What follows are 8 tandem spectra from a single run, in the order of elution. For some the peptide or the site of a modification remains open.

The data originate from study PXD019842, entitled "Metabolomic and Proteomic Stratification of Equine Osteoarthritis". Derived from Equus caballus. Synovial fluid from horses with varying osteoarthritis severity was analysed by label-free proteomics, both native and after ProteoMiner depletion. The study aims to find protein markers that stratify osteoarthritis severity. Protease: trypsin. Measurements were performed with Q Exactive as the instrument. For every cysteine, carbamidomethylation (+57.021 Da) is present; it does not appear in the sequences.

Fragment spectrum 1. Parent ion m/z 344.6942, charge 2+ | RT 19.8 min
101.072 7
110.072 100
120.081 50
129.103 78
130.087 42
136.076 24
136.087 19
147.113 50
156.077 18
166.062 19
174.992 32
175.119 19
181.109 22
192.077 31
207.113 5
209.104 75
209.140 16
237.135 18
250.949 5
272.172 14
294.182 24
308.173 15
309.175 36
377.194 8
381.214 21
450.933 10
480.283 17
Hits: no peptide assigned

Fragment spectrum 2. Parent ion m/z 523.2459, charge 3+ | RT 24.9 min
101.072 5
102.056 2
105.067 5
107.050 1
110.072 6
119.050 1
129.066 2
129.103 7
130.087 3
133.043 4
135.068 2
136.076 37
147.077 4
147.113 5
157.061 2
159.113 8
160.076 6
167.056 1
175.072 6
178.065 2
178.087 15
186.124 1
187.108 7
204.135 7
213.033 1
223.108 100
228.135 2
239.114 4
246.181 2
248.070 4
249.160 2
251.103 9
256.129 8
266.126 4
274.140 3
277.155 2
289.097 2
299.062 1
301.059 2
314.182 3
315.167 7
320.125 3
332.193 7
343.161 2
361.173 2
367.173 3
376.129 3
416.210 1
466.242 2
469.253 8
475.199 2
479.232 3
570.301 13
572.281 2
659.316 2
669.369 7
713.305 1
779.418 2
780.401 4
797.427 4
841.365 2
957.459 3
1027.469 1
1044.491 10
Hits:
1. SYSSVSCQVTHQGK - 99%
Precursor error: +4.0 ppm
Order not shown by the fragments: S1-Y2
Peaks accounted for: 101.072 imm Q, 110.072 imm H, 129.103 y1-H2O, 130.087 y1-NH3, 133.043 imm C(cam), 136.076 imm Y, 147.077 internal SS-CO, 147.113 y1, 157.061 internal SS-H2O, 175.072 internal SS, 186.124 y2-H2O, 187.108 y2-NH3, 204.135 y2, 223.108 a2, 228.135 internal QV, 239.114 internal TH, 248.070 internal SC, 251.103 b2, 256.129 internal SSV-H2O, 266.126 internal HQ, 274.140 internal SSV, 289.097 internal CQ, 314.182 y3-H2O, 315.167 y3-NH3, 320.125 b3-H2O, 332.193 y3, 361.173 internal SSVS, 367.173 internal THQ, 376.129 internal SCQ, 466.242 internal QVTH, 469.253 y4, 475.199 internal VSCQ, 479.232 y8++, 570.301 y5, 572.281 y10++, 659.316 y12++, 669.369 y6, 779.418 y7-H2O, 780.401 y7-NH3, 797.427 y7, 957.459 y8, 1027.469 y9-NH3, 1044.491 y9

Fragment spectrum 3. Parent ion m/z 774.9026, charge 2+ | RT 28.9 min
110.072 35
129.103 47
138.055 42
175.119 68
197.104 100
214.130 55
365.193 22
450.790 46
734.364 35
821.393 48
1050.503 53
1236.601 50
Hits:
1. GRVSVTQSGLTCQR - 90%
Precursor error: +4.4 ppm
Protein's organism: Equus caballus
Order not shown by the fragments: G1-R2, S4-V5, T6-Q7, G9-Q13
Peaks accounted for: 175.119 y1, 197.104 b2-NH3, 214.130 b2, 734.364 y6, 821.393 y7, 1050.503 y9, 1236.601 y11

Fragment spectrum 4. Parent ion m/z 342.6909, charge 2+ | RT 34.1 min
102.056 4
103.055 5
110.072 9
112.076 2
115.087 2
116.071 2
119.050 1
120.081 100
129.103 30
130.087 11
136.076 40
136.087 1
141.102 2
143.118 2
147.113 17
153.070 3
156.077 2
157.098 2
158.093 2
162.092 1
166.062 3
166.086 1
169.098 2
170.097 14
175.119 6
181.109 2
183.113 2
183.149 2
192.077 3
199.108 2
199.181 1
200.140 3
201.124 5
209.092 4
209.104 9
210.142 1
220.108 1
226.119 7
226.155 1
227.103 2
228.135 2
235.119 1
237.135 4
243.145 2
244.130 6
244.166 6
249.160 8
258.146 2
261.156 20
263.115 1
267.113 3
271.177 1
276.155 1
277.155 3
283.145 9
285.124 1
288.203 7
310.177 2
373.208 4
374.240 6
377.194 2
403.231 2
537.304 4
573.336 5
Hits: no confident match

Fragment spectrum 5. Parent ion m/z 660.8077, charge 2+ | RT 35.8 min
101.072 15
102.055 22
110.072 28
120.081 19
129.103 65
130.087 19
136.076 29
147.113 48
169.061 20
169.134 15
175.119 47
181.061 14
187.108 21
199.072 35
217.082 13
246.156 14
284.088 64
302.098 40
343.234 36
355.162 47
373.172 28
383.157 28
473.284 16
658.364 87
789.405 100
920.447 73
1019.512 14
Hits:
1. EGDVMMGQQVAR - 99%
Precursor error: +3.5 ppm
Protein's organism: Equus caballus
Order not shown by the fragments: E1-D3, G7-Q8, Q9-V10
Peaks accounted for: 101.072 imm Q, 102.055 a1, 169.061 b2-H2O, 175.119 y1, 246.156 y2, 284.088 b3-H2O, 302.098 b3, 383.157 b4-H2O, 473.284 y4, 658.364 y6, 789.405 y7, 920.447 y8, 1019.512 y9

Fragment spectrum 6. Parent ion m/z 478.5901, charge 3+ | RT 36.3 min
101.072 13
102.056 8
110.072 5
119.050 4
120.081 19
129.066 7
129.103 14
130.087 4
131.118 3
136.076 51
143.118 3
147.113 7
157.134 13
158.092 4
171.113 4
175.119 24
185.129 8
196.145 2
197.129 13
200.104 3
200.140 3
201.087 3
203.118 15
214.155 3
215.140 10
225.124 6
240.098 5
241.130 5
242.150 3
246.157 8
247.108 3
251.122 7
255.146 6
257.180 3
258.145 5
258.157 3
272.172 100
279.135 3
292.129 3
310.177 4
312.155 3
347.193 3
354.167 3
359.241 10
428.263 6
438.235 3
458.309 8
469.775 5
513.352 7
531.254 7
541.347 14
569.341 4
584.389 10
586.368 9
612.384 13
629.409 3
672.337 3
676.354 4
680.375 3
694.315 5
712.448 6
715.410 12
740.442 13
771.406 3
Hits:
1. TRIGLAQYSGDPR - 99%
Precursor error: +4.3 ppm
Protein's organism: Equus caballus
Order not shown by the fragments: T1-R2, I3-G4, S9-D11
Peaks accounted for: 101.072 imm Q, 136.076 imm Y, 143.118 internal IG-CO, 157.134 internal LA-CO, 158.092 y1-NH3, 171.113 internal IG, 175.119 y1, 185.129 internal LA, 200.104 internal AQ, 241.130 b2-NH3, 242.150 internal GLA, 255.146 y2-NH3, 258.157 b2, 272.172 y2, 292.129 internal QY, 428.263 b4, 513.352 a5, 531.254 y5, 541.347 b5, 584.389 a6, 612.384 b6, 694.315 y6, 712.448 a7, 740.442 b7

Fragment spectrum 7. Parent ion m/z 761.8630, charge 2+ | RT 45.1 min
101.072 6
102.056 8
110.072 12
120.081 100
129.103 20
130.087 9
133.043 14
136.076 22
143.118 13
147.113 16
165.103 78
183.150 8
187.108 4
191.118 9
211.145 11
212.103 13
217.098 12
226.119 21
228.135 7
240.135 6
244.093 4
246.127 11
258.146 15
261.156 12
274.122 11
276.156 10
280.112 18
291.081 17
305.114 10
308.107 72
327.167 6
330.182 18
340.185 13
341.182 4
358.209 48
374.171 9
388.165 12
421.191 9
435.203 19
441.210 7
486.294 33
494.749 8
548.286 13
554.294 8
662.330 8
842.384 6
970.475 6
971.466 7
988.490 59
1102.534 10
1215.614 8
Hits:
1. FCLNPQTNLCQK - 99%
Precursor error: +3.0 ppm
Order not shown by the fragments: F1-C2, P5-T7, C10-Q11
Peaks accounted for: 101.072 imm Q, 120.081 imm F, 129.103 y1-H2O, 130.087 y1-NH3, 133.043 imm C(cam), 147.113 y1, 212.103 internal NP, 226.119 internal PQ, 228.135 internal LN, 246.127 internal CL-CO, 258.146 y2-NH3, 274.122 internal CL, 280.112 a2, 308.107 b2, 327.167 internal PQT, 388.165 internal CLN, 421.191 b3, 435.203 y3, 441.210 internal NPQT, 494.749 y8++, 548.286 y4, 554.294 internal PQTNL, 662.330 y5, 970.475 y8-H2O, 971.466 y8-NH3, 988.490 y8, 1102.534 y9, 1215.614 y10

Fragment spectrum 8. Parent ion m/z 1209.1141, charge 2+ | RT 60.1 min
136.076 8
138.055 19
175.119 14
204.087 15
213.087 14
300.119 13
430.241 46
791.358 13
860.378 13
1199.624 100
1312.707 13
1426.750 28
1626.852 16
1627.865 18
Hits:
1. LPDSSYQSINIPVTQNMVPSAR - 90%
Precursor error: +3.3 ppm
Protein's organism: Equus caballus
Order not shown by the fragments: L1-Q7, S8-I9, P12-V18, P19-A21
Peaks accounted for: 136.076 imm Y, 175.119 y1, 213.087 internal PD, 300.119 internal PDS, 430.241 y4, 791.358 b7, 860.378 b8-H2O, 1199.624 y11, 1312.707 y12, 1426.750 y13, 1626.852 y15, 1627.865 y15 M+1